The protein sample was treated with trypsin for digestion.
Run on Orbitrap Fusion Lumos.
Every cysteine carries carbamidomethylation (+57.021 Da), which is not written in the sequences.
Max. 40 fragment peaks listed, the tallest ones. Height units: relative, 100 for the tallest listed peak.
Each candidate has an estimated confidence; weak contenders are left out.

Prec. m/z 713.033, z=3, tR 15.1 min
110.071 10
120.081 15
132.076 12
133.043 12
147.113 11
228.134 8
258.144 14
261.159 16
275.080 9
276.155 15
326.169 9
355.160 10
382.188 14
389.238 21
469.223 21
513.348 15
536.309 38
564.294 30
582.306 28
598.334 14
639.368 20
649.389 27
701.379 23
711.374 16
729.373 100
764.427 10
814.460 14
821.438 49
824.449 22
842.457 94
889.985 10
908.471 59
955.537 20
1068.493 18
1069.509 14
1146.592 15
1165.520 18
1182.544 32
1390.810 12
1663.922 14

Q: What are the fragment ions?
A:
- 110.07: Imm-H
- 120.08: Imm-F
- 133.04: Imm-C(cam)
- 147.11: y1
- 228.13: int. IN
- 258.14: y2-H2O
- 261.16: int. LF
- 275.08: int. NC
- 276.16: y2
- 382.19: b3
- 389.24: y3
- 469.22: b4
- 536.31: y4
- 564.29: b5-H2O
- 582.31: b5
- 649.39: y5
- 701.38: a6
- 729.37: b6
- 814.46: a7
- 821.44: y7
- 824.45: b7-H2O
- 842.46: b7
- 908.47: y8
- 955.54: b8
- 1068.49: y9
- 1165.52: y10-NH3
- 1182.54: y10

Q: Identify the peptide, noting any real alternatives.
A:
1. MIHSLFLINCSGDIFLEK: near certain, 99%

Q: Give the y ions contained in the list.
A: y1, y2, y3, y4, y5, y7, y8, y9 and y10.

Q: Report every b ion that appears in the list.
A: b3, b4, b5, b6, b7 and b8.